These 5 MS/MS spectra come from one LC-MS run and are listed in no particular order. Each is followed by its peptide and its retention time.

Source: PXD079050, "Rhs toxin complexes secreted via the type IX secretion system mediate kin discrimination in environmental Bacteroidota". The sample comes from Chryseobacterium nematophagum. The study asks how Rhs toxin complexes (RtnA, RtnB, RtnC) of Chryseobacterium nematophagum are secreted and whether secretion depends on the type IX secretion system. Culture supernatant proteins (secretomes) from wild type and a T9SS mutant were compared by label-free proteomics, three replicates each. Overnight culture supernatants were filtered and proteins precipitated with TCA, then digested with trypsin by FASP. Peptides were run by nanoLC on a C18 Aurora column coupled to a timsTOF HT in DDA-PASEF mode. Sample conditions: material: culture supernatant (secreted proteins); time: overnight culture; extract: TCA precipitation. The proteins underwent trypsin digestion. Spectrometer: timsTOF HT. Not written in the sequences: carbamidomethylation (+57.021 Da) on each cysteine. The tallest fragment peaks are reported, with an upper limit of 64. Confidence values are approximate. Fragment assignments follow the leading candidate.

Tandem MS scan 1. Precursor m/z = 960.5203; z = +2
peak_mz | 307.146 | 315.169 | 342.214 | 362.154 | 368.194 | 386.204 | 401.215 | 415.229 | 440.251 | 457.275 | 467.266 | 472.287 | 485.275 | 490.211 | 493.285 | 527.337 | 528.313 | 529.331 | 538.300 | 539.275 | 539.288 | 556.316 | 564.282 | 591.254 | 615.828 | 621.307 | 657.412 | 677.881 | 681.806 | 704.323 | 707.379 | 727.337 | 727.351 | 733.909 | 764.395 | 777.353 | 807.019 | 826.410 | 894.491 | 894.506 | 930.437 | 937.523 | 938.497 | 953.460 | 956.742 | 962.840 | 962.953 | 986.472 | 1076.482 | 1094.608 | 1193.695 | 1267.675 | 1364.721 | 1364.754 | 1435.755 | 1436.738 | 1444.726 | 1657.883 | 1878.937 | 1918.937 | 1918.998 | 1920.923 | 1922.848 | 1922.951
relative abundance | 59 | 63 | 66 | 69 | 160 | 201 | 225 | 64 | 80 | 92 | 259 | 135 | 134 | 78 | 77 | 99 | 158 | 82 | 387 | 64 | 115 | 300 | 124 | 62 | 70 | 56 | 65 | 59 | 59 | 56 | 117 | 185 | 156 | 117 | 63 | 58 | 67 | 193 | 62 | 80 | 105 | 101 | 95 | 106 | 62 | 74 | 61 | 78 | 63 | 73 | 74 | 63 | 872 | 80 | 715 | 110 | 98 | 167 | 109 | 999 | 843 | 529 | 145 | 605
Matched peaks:
mz,ion
401.215,y3 +PER
564.282,y4 +Y
727.337,y5 +Y
826.410,y6 +V
1267.675,y10
1364.721,y11 +P
1435.755,y12 +A
386.204,b4
485.275,b5 +V
556.316,b6 +A
894.506,b9 +PQL
1094.608,b11 +SI
1193.695,b12 +V
368.194,b4-18
467.266,b5-18
538.300,b6-18
539.288,b6-17
764.395,b8-17
457.275,a5
528.313,a6
315.169,internal-NTV
Top candidate: GLNTVAPQLSIVYYPER (0.99)
Eluted at 49.3 min

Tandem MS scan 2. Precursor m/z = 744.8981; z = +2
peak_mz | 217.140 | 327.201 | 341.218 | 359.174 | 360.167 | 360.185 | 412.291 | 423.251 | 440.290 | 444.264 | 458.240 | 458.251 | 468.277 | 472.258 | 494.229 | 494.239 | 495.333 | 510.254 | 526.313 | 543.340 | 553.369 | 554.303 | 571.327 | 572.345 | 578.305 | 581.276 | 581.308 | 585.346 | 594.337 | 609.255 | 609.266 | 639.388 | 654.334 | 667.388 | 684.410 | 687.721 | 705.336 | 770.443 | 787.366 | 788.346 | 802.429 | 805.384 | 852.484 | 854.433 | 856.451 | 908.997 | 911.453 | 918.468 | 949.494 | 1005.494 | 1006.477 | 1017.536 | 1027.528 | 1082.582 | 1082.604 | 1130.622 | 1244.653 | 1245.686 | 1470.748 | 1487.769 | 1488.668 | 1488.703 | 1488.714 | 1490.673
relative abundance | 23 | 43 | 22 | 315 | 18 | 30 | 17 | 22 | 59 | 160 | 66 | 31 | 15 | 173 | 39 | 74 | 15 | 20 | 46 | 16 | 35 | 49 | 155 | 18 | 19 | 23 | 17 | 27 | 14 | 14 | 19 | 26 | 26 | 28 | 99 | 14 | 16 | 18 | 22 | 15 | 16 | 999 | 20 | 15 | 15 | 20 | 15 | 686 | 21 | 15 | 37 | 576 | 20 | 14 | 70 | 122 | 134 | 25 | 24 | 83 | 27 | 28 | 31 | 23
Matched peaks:
mz,ion
494.239,y4
609.266,y5 +D
805.384,y7 +PV
918.468,y8 +L
1017.536,y9 +V
1130.622,y10 +I
1244.653,y11 +N
359.174,b3 +MIN
472.258,b4 +I
571.327,b5 +V
684.410,b6 +L
787.366,y7-18
554.303,b5-17
667.388,b6-17
217.140,a2
444.264,a4
327.201,internal-NIV
341.218,internal-INI
440.290,internal-INIV
Top candidate: MINIVLPVDFGDR (0.99)
Eluted at 58.0 min

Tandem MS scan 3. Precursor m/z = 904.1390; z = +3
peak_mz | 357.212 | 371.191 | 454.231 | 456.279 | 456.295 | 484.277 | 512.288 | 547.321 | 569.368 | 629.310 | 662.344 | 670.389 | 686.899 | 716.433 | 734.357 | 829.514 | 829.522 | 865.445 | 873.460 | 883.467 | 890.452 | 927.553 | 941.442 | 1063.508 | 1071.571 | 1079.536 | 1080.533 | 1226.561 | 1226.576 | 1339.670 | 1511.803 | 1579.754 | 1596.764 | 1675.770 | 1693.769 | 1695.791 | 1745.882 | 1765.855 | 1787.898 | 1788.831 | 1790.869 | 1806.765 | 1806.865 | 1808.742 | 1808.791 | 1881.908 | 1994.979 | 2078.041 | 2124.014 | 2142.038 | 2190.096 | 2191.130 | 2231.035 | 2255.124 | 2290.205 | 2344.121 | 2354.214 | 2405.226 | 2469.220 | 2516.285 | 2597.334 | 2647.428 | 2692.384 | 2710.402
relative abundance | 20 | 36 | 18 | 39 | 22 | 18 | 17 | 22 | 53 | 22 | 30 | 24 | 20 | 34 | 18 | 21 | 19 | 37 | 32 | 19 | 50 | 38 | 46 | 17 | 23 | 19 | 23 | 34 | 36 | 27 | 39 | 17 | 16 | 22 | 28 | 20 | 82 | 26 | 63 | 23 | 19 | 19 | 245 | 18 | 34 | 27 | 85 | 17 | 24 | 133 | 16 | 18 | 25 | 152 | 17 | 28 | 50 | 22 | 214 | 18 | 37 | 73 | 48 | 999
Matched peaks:
mz,ion
547.321,y5
662.344,y6 +D
1079.536,y10
1226.561,y11 +M(ox)
1339.670,y12 +L
1881.908,y17
941.442,y17^2
1994.979,y18 +L
2142.038,y19 +F
2255.124,y20 +I
2354.214,y21 +V
2469.220,y22 +D
2597.334,y23 +K
357.212,b3 +IKD
456.279,b4 +V
569.368,b5 +I
716.433,b6 +F
829.522,b7 +L
2078.041,y19-64
2124.014,y19-18
2191.130,y20-64
2290.205,y21-64
2405.226,y22-64
1226.576,y22-17^2
2710.402,parent
1080.533,y10 iso1
Top candidate: IKDVIFLDEANILM(ox)STTQDGSQKK (0.99)
Eluted at 46.8 min

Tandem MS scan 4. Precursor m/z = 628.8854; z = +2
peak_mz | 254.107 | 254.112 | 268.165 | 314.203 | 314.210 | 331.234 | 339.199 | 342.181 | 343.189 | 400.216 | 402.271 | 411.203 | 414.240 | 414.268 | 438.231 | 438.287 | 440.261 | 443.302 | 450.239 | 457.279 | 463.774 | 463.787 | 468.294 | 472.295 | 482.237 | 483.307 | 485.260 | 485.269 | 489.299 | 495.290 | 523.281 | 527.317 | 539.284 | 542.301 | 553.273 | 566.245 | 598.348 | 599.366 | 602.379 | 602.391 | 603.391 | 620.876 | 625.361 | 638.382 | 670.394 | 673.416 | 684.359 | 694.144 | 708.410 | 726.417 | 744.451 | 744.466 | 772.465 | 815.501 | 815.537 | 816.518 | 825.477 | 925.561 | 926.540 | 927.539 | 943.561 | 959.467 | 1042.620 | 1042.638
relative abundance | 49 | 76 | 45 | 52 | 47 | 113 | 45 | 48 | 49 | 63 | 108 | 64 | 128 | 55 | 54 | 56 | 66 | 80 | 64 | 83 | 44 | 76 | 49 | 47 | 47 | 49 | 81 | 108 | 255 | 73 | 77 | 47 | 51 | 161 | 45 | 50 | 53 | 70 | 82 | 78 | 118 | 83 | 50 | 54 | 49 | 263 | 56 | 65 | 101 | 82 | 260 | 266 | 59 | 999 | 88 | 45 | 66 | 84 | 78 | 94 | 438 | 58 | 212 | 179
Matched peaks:
mz,ion
331.234,y3 +LAK
402.271,y4 +A
489.299,y5 +S
602.391,y6 +I
673.416,y7 +A
744.466,y8 +A
815.501,y9 +A
943.561,y10 +Q
1042.620,y11 +V
314.210,b3 +TLV
926.540,b10
925.561,y10-18
463.774,y10-17^2
495.290,b5-18
342.181,internal-QAAA
Top candidate: TLVQAAAISALAK (0.99)
Eluted at 42.6 min

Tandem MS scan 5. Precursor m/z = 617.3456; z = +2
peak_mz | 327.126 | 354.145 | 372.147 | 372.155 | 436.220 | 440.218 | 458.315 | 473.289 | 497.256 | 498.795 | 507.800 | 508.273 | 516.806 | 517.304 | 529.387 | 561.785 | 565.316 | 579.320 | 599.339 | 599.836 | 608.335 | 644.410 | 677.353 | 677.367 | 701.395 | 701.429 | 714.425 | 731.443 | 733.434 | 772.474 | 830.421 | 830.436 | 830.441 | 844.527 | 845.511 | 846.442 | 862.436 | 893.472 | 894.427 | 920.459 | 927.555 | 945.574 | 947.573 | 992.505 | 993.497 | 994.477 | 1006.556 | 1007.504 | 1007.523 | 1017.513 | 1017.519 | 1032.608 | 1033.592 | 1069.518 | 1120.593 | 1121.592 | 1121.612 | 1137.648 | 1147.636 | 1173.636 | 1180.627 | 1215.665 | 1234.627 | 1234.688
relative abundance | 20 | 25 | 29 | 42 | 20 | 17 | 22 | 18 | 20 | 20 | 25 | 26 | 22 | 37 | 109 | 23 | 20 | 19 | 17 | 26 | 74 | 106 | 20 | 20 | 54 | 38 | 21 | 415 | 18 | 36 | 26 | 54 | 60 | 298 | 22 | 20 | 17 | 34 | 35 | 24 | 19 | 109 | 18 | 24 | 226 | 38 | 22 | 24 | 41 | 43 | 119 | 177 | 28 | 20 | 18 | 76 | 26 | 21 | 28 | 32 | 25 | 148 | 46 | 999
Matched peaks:
mz,ion
529.387,y4
644.410,y5 +D
731.443,y6 +S
844.527,y7 +I
945.574,y8 +T
473.289,y8^2
1032.608,y9 +S
516.806,y9^2
507.800,y9-18^2
565.316,y10-17^2
372.155,b4-18
608.335,parent-18^2
Top candidate: SNSTISDLKLR (0.99)
Eluted at 28.6 min